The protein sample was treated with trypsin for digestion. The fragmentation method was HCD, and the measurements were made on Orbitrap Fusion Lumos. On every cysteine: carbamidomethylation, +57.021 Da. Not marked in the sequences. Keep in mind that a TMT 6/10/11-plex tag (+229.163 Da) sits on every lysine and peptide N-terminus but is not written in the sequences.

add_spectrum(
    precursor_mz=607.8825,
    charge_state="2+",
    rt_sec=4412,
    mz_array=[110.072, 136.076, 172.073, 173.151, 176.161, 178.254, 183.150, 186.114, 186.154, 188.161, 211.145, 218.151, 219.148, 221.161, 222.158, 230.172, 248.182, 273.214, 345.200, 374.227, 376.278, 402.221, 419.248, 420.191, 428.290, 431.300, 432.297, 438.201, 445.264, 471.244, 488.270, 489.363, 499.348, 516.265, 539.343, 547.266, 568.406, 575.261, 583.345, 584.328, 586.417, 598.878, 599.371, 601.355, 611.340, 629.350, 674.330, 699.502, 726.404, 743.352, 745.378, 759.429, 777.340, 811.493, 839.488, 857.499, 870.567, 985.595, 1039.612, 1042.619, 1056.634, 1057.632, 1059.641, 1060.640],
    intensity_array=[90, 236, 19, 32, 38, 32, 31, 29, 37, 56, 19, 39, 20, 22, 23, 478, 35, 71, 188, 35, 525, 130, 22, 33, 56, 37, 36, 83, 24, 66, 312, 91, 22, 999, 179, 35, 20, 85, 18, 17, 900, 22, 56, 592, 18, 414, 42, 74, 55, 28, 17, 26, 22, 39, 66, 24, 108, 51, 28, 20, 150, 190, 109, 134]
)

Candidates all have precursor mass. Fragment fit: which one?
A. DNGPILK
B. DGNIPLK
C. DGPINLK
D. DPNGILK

Candidate B.

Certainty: 99%
Annotated peaks: 516.265 b3 | 586.417 y3 | 601.355 a4 | 376.278 y1 | 230.172 whole tag | 629.350 b4 | 488.270 a3 | 345.200 b1 | 402.221 b2 | 870.567 y6 | 489.363 y2 | 699.502 y4 | 839.488 b6 | 599.371 p-NH3(2+) | 726.404 b5 | 811.493 a6 | 374.227 a2 | 183.150 int. IP-CO | 598.878 p-H2O(2+) | 568.406 y3-H2O | 172.073 int. GN | 211.145 int. IP | 611.340 b4-H2O